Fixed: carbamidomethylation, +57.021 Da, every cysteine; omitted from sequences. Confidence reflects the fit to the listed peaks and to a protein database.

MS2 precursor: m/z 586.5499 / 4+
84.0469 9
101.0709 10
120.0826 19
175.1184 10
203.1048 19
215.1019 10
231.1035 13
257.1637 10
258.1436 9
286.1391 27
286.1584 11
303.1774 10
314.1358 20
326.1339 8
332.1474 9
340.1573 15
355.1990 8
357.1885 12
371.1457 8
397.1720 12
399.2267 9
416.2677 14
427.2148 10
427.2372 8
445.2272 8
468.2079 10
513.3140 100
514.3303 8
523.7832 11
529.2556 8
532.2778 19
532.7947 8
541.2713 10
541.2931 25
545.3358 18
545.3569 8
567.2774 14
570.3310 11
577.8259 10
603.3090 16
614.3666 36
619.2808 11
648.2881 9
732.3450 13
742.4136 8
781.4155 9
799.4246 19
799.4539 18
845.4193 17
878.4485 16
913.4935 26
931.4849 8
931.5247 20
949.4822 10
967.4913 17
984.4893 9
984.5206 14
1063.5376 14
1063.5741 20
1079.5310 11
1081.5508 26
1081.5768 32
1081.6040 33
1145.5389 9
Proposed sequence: TETITGFQVDAVPANGQTPIQR
Reliability: 99%
Runners-up: none found
Calculated mass: 2342.1866 Da
Source protein: Fibronectin (FN1, P02751)
Neutral mass: 2342.170 Da
Residues whose order the peaks leave open: T1-T3, T5-G6, F7-V12
Assignments: 175.12 = y1; 303.18 = y2; 416.27 = y3; 513.31 = y4; 257.16 = y4²⁺; 614.37 = y5; 742.41 = y6; 799.45 = y7; 913.49 = y8; 984.52 = y9; 1081.58 = y10; 541.29 = y10²⁺; 332.15 = b3; 445.23 = b4; 603.31 = b6; 967.49 = y9-NH3; 1063.57 = y10-H2O; 532.28 = y10-H2O²⁺; 314.14 = b3-H2O; 427.21 = b4-H2O; 732.35 = b7-H2O; 1145.54 = b11-H2O; 203.10 = a2; 215.10 = internal VD; 286.14 = internal VDA; 101.07 = immonium Q; 120.08 = immonium F

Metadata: The origin of the sample is Homo sapiens. Peptides were produced with trypsin as the protease. Analysis was carried out on TripleTOF 5600.